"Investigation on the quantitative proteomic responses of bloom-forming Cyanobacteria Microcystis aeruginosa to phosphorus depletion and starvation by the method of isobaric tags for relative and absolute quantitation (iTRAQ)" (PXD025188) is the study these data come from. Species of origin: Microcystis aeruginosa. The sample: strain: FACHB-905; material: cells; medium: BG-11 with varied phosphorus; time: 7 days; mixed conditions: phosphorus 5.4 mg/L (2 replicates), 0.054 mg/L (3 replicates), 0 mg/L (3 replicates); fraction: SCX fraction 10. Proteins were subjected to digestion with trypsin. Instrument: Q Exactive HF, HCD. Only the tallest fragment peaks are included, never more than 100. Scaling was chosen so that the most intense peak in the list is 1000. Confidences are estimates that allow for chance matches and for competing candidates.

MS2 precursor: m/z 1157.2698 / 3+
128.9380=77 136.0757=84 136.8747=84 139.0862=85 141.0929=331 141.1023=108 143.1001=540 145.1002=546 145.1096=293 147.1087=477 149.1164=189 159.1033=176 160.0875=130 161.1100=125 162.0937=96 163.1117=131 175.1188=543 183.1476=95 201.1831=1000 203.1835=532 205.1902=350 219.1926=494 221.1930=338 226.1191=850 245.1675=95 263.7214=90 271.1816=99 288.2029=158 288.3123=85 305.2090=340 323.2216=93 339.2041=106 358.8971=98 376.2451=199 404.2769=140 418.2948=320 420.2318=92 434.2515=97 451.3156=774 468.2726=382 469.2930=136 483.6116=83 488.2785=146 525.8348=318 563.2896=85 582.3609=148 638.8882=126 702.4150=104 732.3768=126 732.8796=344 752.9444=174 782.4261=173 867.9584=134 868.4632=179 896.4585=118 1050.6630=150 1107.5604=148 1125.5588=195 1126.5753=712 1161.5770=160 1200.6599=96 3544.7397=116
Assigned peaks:
175.1188: y1 +R
288.2029: y2 +L
488.2785: y4 +AE
702.4150: y6 +TI
1161.5770: y10
376.2451: b1 +[iTRAQ8plex]-A
469.2930: b3++ +K[iTRAQ8plex]E
1050.6630: b4 +L
525.8348: b4++
638.8882: b6++ +PE
752.9444: b8++ +LD
867.9584: b10++ +DD
271.1816: y2-NH3
305.2090: tag ion
868.4632: b10++ isotope
Best match: [iTRAQ8plex]-AK[iTRAQ8plex]ELPELDDDFAQEVSDQETIAELR (confidence 90%)
Modifications: an iTRAQ 8-plex tag on the N-terminus and an iTRAQ 8-plex tag on K2
Molecular formula: C136[13C]14H241N37[15N]2O54
Error: +4.4 ppm
Bonds covered: 11 of 24
Protein match: Trigger factor (tig, B0JL93)
Position in protein: 252-276
Observed mass: 3468.788 Da
Stretches of unproven order: K2-E3, P5-E6, L7-D8, F11-V15, S16-E19, T20-I21, A22-E23